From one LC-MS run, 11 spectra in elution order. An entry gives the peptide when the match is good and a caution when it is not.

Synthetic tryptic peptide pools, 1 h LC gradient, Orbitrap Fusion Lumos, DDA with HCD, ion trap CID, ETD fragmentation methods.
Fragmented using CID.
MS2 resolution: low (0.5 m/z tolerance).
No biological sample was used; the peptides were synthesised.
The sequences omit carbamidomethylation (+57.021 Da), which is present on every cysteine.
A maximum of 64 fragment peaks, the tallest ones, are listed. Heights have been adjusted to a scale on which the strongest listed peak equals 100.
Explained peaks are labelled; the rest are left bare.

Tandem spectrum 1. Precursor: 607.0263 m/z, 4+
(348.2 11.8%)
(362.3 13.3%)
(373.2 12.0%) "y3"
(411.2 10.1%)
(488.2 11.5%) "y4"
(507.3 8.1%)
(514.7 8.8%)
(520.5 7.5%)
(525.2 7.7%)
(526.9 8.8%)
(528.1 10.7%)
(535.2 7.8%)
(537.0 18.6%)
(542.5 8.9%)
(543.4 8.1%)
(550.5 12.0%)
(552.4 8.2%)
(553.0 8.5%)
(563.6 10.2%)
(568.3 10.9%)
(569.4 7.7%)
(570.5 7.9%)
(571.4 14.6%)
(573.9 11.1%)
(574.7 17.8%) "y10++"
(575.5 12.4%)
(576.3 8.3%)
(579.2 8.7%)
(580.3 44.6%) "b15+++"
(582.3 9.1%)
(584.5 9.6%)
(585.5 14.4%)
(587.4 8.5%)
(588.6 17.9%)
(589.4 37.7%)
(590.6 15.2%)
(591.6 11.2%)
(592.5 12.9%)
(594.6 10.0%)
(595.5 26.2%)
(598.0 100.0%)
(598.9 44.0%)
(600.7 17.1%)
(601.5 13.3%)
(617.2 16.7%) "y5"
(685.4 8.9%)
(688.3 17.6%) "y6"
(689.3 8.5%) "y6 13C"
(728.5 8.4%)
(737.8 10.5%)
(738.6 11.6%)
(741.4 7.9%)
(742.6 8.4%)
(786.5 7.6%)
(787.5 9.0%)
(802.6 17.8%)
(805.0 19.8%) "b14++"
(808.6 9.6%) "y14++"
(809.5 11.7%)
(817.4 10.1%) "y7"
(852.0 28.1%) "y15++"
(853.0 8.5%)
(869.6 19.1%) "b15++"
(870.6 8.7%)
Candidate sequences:
1. LEHM(ox)PVSNQKPDTDEAEDPEK	almost certain, 99%

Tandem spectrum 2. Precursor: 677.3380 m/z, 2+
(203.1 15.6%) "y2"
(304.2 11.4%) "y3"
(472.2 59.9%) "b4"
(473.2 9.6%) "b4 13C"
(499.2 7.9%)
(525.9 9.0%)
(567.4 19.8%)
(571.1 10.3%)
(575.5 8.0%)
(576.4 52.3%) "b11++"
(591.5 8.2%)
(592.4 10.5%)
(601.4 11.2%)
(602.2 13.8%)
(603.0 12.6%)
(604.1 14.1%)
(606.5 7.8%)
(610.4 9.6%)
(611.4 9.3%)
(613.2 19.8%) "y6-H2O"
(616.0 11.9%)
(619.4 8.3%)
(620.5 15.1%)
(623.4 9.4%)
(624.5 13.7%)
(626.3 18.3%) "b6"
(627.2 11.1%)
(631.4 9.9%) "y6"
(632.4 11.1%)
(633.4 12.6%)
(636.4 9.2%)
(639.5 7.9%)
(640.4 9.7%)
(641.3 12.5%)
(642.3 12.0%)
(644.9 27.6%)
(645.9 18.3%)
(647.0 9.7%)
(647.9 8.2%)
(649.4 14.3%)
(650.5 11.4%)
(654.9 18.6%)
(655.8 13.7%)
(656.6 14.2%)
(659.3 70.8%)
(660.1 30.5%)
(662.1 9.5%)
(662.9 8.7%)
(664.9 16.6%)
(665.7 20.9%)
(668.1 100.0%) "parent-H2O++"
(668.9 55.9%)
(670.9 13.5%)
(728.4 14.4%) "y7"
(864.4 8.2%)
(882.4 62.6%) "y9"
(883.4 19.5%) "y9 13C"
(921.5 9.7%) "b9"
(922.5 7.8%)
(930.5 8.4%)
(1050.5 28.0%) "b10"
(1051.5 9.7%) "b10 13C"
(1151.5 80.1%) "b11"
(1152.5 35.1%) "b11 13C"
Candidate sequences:
1. LRSDPGPPTETPS	almost certain, 99%

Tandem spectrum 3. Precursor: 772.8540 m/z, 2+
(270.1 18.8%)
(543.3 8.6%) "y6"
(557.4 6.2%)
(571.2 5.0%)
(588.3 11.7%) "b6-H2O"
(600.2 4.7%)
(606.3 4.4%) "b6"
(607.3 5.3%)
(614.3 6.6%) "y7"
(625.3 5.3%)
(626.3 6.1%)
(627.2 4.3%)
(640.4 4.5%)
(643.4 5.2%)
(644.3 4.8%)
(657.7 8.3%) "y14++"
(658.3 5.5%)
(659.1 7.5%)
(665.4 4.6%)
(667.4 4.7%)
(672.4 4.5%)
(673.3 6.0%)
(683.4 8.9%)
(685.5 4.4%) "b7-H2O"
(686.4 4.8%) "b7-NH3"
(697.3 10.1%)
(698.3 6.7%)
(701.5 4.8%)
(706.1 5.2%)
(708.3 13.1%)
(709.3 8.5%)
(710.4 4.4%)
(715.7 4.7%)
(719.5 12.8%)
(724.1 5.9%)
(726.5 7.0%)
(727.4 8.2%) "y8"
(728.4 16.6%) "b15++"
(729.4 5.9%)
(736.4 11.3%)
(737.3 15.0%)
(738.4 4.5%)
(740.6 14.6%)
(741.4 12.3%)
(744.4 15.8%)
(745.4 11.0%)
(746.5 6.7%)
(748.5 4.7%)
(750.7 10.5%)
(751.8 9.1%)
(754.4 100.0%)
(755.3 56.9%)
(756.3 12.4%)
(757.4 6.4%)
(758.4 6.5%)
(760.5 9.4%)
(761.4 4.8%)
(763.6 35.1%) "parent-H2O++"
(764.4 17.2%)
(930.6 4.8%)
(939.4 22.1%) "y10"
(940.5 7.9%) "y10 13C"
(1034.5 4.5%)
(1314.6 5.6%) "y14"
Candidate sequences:
1. VMSSSNPDLAGTHSAA	highly likely, 90%

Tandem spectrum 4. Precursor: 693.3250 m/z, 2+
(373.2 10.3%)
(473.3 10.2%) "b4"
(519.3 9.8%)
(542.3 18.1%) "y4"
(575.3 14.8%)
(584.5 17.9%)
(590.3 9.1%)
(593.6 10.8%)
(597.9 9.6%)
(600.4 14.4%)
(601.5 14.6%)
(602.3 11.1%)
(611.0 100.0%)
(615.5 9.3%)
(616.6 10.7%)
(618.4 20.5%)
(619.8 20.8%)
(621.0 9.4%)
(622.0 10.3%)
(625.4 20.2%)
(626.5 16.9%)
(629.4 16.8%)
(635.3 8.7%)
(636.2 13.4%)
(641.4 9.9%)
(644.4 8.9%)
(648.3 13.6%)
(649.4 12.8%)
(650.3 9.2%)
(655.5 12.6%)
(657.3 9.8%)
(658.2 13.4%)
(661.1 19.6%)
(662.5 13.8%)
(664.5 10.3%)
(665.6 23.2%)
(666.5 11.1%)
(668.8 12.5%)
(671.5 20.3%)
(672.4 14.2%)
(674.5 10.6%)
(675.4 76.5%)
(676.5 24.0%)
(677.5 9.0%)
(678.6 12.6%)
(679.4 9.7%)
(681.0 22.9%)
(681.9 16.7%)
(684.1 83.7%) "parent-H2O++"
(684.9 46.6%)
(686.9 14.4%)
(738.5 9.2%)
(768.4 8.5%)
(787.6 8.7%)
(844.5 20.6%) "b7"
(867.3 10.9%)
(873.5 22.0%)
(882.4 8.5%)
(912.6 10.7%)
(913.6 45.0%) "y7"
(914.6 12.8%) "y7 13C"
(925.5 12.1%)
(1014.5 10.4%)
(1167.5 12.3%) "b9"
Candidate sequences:
1. AKCLFSHCYSL	more likely than not, 80%
2. anything else	less likely, 20%

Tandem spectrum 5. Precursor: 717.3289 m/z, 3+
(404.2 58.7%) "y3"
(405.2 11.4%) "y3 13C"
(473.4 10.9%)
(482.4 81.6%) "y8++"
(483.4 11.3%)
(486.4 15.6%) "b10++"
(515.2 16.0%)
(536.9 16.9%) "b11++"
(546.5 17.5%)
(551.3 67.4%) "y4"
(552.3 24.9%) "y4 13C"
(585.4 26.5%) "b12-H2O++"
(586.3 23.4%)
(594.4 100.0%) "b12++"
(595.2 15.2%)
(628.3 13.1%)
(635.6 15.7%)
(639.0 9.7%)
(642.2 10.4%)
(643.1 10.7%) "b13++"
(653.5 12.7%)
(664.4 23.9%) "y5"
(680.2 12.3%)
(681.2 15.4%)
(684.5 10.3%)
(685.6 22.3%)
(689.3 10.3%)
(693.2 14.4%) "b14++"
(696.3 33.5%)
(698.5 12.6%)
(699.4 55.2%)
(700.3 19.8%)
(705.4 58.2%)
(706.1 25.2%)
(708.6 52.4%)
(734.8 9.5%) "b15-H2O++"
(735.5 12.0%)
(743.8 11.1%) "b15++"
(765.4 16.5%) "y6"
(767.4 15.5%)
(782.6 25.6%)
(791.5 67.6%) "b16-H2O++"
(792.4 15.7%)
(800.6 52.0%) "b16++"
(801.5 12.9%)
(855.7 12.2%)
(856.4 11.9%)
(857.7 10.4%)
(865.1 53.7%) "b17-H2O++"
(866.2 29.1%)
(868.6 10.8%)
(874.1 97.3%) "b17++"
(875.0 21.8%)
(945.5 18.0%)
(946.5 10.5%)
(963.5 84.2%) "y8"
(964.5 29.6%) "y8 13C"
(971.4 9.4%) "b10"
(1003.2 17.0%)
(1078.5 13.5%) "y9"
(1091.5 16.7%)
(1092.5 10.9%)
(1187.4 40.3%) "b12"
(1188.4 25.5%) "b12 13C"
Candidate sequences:
1. SPSHSTTSGETDPTTIFPCK	highly likely, 90%

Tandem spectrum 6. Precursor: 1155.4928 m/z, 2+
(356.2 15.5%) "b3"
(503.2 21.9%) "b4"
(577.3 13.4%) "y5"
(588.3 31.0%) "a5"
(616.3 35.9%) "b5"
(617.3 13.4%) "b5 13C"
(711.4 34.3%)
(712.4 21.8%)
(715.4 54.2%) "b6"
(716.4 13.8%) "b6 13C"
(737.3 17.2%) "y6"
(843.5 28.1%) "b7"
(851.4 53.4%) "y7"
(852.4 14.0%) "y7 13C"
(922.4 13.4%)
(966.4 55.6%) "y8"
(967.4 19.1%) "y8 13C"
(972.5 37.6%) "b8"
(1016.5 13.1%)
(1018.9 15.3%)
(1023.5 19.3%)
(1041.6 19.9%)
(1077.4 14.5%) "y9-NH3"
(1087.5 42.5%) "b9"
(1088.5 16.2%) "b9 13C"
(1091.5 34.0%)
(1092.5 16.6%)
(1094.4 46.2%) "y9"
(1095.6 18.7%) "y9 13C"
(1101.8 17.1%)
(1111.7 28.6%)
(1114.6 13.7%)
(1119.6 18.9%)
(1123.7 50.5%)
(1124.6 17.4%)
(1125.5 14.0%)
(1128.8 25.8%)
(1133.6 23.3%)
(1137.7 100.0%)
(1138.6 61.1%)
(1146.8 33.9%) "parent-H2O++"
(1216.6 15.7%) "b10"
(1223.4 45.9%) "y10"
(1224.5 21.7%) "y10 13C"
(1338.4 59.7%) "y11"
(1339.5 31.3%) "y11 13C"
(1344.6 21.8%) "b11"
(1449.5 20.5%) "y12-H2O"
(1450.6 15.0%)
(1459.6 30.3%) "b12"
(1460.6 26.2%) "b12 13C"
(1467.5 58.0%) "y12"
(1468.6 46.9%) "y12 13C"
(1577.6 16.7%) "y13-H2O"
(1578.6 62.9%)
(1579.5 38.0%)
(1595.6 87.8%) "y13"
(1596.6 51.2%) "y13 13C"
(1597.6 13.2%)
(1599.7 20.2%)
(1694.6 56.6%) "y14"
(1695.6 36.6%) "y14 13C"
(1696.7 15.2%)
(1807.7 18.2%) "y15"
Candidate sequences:
1. PEEFLVQEDEQDNCEETAK	almost certain, 99%

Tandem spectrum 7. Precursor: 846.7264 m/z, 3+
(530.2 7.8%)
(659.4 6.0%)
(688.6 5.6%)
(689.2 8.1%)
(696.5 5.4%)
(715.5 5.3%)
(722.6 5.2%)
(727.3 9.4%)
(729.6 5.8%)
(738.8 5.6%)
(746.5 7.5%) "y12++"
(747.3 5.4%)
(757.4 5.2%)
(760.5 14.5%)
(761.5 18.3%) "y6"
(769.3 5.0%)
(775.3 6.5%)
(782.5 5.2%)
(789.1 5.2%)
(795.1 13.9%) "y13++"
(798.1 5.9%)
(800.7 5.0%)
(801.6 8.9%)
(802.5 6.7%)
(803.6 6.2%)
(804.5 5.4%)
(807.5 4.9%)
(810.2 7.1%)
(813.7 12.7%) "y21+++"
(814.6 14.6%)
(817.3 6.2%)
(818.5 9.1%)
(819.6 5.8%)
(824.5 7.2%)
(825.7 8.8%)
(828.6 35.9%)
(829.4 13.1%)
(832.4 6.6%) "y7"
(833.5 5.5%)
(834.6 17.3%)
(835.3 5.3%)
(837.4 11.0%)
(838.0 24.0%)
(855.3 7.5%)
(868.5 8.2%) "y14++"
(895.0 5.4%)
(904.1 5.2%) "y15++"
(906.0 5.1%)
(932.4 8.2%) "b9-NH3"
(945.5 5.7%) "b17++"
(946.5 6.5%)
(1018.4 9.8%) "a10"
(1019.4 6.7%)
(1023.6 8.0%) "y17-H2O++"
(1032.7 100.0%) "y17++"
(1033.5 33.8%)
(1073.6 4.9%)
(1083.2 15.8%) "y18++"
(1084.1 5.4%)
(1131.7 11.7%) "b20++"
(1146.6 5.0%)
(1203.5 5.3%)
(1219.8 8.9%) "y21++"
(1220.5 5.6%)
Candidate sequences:
1. VN(deam)GTTPCAFPTHYEEALKDEEK with an M+1 precursor	highly likely, 90%

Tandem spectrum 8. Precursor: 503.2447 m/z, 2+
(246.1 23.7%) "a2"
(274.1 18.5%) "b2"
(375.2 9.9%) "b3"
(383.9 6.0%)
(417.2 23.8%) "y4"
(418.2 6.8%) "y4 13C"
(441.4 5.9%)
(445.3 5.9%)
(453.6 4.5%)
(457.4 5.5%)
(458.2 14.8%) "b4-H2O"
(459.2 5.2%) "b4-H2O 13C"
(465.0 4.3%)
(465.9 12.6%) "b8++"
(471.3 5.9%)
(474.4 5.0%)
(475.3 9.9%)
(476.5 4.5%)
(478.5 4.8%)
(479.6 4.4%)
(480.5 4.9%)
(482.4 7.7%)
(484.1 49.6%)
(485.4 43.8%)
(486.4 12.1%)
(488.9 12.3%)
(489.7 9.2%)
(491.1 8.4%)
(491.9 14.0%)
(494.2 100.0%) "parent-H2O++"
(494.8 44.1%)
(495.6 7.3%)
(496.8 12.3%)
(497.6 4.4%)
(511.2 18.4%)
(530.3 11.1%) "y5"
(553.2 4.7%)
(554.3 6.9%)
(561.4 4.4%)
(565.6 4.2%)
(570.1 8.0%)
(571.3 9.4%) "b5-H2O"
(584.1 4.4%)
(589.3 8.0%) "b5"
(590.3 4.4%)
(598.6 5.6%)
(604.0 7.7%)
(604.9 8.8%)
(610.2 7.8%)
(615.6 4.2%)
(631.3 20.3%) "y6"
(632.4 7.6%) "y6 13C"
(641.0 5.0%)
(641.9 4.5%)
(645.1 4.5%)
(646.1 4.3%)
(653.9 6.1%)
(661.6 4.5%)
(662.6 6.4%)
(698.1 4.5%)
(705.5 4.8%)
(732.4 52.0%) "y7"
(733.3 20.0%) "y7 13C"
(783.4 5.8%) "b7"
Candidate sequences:
1. CLTTIGHFG	almost certain, 99%

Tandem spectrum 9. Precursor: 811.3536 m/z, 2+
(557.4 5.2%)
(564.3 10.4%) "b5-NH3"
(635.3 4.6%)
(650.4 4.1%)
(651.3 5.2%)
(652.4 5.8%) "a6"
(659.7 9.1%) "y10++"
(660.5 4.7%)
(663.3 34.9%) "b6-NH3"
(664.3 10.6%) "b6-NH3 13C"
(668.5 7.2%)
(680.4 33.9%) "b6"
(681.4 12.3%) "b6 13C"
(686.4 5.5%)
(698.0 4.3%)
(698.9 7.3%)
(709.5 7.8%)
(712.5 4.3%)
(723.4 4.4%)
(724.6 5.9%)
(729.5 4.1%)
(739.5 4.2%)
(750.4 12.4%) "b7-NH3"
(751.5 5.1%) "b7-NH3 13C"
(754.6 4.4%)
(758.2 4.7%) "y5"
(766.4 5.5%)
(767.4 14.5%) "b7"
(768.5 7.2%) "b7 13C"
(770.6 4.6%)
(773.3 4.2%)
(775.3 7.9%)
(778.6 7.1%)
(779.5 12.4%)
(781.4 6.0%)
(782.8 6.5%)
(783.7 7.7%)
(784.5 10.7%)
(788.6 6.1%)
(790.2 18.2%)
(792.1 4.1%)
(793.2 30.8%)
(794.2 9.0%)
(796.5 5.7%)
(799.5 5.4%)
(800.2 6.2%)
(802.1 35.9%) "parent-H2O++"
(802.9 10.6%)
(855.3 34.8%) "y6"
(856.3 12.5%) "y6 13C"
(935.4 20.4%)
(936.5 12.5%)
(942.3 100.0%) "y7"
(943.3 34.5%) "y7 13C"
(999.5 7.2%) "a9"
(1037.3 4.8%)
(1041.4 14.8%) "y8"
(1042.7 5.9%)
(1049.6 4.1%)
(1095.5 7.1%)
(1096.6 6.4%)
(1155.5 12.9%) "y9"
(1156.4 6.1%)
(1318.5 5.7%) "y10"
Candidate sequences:
1. GFVYNVSPYM(ox)EYH	almost certain, 99%

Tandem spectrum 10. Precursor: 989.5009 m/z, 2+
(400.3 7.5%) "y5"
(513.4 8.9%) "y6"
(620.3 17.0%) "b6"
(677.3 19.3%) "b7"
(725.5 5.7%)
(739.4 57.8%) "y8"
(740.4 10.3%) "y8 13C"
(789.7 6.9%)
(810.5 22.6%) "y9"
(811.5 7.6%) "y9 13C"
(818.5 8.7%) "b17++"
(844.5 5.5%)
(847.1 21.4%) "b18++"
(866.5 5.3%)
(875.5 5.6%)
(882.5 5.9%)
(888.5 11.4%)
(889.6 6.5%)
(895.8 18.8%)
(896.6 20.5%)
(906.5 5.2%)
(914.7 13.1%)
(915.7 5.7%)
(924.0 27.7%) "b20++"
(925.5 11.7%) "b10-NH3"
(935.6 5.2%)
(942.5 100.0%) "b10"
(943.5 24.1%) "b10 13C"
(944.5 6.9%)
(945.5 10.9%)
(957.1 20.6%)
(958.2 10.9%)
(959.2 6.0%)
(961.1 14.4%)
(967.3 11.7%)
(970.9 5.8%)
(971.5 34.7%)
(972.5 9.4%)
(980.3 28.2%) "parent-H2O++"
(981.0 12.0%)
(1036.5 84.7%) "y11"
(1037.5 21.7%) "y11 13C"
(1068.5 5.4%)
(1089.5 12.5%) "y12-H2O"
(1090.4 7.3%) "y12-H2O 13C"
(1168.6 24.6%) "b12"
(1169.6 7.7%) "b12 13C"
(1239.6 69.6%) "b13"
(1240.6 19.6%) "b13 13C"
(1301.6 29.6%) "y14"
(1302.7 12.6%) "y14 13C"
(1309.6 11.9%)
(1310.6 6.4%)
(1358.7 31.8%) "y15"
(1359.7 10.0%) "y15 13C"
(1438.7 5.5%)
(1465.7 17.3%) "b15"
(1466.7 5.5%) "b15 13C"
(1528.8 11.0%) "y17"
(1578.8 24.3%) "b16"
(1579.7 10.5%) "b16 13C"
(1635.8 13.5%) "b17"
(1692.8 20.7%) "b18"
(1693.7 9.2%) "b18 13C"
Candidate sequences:
1. SHPQGLGPPAPEAPELGGPGL	highly likely, 90%

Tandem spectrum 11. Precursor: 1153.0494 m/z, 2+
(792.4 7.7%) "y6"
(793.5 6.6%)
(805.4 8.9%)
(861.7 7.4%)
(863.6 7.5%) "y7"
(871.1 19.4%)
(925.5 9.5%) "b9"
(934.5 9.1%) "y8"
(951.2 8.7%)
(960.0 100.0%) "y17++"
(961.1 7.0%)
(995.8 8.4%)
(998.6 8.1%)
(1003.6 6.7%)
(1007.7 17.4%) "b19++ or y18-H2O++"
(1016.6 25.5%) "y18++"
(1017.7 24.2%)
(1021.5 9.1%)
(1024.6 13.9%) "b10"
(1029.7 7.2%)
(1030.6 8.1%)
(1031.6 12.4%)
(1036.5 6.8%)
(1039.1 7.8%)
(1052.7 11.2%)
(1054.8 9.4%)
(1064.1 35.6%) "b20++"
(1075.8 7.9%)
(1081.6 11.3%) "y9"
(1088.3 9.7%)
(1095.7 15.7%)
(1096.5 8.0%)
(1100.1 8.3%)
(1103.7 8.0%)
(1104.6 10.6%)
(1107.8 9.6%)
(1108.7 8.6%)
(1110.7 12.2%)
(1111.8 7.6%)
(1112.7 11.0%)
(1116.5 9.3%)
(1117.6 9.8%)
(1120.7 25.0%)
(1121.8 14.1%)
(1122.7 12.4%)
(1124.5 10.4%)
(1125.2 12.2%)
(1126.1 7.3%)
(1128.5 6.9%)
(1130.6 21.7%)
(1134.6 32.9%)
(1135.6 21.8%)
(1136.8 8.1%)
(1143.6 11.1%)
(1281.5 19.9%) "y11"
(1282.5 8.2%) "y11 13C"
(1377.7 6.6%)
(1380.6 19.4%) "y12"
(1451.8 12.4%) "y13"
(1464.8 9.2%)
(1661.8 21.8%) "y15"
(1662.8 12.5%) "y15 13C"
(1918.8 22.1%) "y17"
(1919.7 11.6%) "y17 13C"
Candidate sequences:
1. SGEIPCPLAVEAFAAHLSYIC	almost certain, 99%